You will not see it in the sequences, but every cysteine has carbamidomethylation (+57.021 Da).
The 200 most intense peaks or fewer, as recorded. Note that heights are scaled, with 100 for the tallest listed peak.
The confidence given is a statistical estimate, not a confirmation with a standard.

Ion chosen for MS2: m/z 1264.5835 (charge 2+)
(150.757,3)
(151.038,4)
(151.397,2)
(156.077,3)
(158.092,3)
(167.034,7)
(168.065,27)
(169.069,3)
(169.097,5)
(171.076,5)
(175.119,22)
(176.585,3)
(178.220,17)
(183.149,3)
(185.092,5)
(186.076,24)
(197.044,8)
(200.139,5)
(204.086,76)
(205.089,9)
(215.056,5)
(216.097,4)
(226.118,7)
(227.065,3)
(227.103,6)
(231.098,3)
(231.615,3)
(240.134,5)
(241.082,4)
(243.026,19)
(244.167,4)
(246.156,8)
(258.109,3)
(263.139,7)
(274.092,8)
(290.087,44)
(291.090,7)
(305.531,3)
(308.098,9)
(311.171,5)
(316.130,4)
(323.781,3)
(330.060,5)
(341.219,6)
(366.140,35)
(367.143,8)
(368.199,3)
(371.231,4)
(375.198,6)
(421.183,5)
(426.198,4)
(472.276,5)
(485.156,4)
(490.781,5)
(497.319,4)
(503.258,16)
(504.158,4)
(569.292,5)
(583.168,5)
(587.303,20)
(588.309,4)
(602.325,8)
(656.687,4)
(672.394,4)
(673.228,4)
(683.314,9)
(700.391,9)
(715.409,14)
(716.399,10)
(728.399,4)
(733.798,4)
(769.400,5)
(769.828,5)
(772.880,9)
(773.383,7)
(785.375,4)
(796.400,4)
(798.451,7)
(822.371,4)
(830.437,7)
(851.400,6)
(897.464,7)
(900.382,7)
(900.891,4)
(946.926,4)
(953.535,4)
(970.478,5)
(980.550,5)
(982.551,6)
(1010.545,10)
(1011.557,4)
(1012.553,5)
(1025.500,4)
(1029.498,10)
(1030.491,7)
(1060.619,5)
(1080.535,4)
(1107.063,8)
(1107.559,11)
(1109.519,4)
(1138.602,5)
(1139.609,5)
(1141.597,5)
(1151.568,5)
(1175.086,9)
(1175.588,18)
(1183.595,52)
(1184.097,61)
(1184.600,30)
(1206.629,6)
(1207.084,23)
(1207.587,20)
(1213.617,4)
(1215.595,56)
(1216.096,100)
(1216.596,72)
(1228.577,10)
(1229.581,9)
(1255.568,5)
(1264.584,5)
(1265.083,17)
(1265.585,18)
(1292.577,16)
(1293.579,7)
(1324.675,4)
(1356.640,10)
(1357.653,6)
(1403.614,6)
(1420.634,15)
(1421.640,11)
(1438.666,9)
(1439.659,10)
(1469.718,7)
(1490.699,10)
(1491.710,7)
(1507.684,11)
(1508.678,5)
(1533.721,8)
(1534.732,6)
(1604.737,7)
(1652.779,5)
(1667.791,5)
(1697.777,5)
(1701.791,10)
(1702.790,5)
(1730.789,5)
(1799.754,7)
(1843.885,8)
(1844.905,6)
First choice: KLETDIS(+79.97)QIQGEM(+15.99)EDIVQEAR (prob. 99%)
Theoretical neutral mass: 2527.1513 Da | Error: +0.4 ppm | Matched intensity: 36% | Cleavages seen: 14 of 20 | Residues the ladder does not order: K1-E3, S7-Q8, G11-E14
Peak identities: 1216.10 is parent-H3PO4(2+) isotope, 1216.60 is parent-H3PO4(2+) 2nd isotope, 1215.60 is parent-H3PO4(2+), 175.12 is y1, 587.30 is b5, 503.26 is y4, 1292.58 is y11, 1420.63 is y12, 715.41 is y6, 1421.64 is y12 isotope, 1356.64 is y12-CH4SO, 1228.58 is y11-CH4SO, 1010.55 is b9-H3PO4, 700.39 is b6, 1229.58 is y11-CH4SO isotope, 1843.89 is y16-H3PO4, 602.33 is y5, 246.16 is y2, 1533.72 is y13, 1293.58 is y11 isotope, 1469.72 is y13-CH4SO, 897.46 is b8-H3PO4, 830.44 is y7, 375.20 is y3, 1844.91 is y16-H3PO4 isotope, 1357.65 is y12-CH4SO isotope, 341.22 is IVQ internal, 1534.73 is y13 isotope, 1403.61 is y12-NH3, 569.29 is b5-H2O, 1264.58 is parent(2+), 1139.61 is b10-H3PO4 isotope, 1138.60 is b10-H3PO4, 472.28 is b4, 1255.57 is parent-H2O(2+), 1730.79 is y15-H3PO4, 1012.55 is b9-H3PO4 2nd isotope, 371.23 is b3, 1011.56 is b9-H3PO4 isotope, 1324.68 is b12-H3PO4, 588.31 is b5 isotope, 672.39 is a6, 158.09 is y1-NH3

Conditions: The sample comes from Mus musculus.